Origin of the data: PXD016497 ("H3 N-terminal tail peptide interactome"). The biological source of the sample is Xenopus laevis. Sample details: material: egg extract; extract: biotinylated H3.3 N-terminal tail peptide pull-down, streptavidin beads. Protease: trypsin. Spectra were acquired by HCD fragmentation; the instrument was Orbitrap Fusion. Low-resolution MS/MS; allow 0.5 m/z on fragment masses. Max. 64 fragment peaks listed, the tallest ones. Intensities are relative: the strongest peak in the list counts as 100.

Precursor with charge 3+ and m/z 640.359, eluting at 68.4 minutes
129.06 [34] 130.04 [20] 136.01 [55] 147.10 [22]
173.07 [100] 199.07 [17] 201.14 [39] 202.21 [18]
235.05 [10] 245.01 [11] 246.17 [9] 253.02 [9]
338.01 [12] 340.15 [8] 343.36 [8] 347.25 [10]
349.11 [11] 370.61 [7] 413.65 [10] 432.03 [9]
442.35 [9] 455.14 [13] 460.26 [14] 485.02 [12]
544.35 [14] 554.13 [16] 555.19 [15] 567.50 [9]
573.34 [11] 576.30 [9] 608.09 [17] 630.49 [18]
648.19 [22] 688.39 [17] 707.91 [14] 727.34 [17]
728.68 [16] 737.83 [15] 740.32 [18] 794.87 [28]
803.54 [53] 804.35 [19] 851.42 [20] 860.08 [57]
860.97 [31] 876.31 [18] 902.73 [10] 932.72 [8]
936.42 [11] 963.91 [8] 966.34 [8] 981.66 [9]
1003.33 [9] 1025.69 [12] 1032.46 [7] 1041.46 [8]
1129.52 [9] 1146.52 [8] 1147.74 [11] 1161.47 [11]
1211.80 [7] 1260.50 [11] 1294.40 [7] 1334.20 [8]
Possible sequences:
1) SLIGVRNENTFLDLTVK [very high]
Modifications: none | Elemental formula: C85H143N23O27 | Matched intensity: 38% | Cleavages seen: 8 of 16 | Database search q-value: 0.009 | Measured neutral mass: 1918.055 Da | Order not shown by the fragments: S1-L2, G4-N7, E8-N9, T10-F11, L12-D13, T15-V16
Assigned peaks: a2+ = 173.07, y15++ = 860.08, y14++ = 803.54, b2+ = 201.14, y1-H2O+ = 129.06, y1+ = 147.10, b7+ = 740.32, y6+ = 688.39, y4+ = 460.26, y8+ = 936.42, y3+ = 347.25, y4-H2O+ or a5+ = 442.35, a4+ = 343.36, b9-NH3+ = 966.34, y9-H2O+ = 1032.46, b7++ = 370.61